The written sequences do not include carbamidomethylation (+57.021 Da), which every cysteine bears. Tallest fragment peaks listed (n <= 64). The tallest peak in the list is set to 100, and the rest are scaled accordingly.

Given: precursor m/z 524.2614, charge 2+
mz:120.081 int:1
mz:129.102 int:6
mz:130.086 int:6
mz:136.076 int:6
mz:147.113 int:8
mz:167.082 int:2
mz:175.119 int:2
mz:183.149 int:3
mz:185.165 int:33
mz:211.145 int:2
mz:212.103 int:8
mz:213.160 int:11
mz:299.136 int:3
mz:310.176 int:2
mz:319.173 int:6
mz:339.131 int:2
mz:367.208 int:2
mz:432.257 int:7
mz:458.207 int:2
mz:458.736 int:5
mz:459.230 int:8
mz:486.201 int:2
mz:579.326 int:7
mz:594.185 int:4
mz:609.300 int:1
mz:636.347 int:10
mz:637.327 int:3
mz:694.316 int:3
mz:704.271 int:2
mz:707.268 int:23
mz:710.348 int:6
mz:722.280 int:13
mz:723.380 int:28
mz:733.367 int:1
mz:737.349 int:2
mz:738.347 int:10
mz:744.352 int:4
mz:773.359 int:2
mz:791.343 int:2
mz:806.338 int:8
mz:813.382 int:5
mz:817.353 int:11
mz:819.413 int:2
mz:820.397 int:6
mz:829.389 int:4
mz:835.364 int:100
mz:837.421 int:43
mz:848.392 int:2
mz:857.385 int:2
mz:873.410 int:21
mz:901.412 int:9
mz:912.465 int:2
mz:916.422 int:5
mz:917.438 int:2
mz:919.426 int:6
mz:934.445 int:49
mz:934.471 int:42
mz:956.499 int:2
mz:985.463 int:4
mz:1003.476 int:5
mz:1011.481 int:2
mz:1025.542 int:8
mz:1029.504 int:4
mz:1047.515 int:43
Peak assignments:
  129.102 y1-H2O
  130.086 y1-NH3
  136.076 immonium Y
  147.113 y1
  185.165 a2
  213.160 b2
  310.176 y2
  704.271 y5-H2O
  710.348 a6
  722.280 y5
  738.347 b6
  817.353 y6-H2O
  835.364 y6
  873.410 a7
  901.412 b7
  916.422 y7-H2O
  1047.515 parent
Peptide candidates:
* LVLCETYK plus a sodium ion in place of a proton (+21.982 Da), site not determined - fairly high, 90%
Neutral mass: 1046.508 Da

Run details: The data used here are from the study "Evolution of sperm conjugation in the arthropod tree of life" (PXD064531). Spermatostyles microdissected from seminal vesicles, sperm removed, solubilised in Laemmli buffer, separated by SDS-PAGE into 4 slices, in-gel trypsin digestion; nanoLC C18 90 min gradient on Orbitrap Fusion Lumos, data-dependent top-20 CID MS/MS. Experimental condition: organism: Lepyronia quadrangularis; material: spermatostyles (pooled from several males); extract: SDS-PAGE gel slice, in-gel tryptic digest; fraction: gel slice 3. The enzyme used for digestion was trypsin. Recorded on Orbitrap Fusion Lumos.